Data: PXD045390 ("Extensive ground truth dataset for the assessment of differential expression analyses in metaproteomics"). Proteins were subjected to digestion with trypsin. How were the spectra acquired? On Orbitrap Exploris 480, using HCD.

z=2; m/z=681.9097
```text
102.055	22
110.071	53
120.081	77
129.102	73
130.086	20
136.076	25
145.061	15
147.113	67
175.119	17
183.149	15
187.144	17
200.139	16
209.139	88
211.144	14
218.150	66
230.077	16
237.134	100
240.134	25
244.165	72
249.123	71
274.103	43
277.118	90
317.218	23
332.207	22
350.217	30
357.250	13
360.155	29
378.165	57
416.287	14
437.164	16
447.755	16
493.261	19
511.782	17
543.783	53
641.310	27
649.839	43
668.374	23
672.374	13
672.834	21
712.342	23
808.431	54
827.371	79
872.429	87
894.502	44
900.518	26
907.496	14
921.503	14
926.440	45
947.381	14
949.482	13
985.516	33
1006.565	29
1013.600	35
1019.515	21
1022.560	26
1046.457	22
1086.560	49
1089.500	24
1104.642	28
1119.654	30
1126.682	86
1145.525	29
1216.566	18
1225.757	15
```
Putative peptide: HVIIGSNSVVLPK
Confidence in the match: firm, 99%
PTMs: none; Chemical formula: C62H107N17O17; Theoretical neutral mass: 1361.8031 Da; Explained intensity: 36%; Cleavages seen: 9 of 12; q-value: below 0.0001
Explained peaks: 110.07 is imm. H; 129.10 is y1-H2O; 130.09 is y1-NH3; 147.11 is y1; 209.14 is a2; 237.13 is b2; 244.17 is y2; 332.21 is b3-H2O; 350.22 is b3; 357.25 is y3; 808.43 is b8; 900.52 is y9; 907.50 is b9; 1006.57 is b10; 1013.60 is y10; 1119.65 is b11; 1126.68 is y11; 1225.76 is y12
Probable co-eluting peptide: SGEYVDAYTMAR, charge 2, m/z 681.80; its peaks: 145.06 is b2; 175.12 is y1; 274.10 is b3; 437.16 is b4; 641.31 is y5; 712.34 is y6; 827.37 is y7; 926.44 is y8; 1089.50 is y9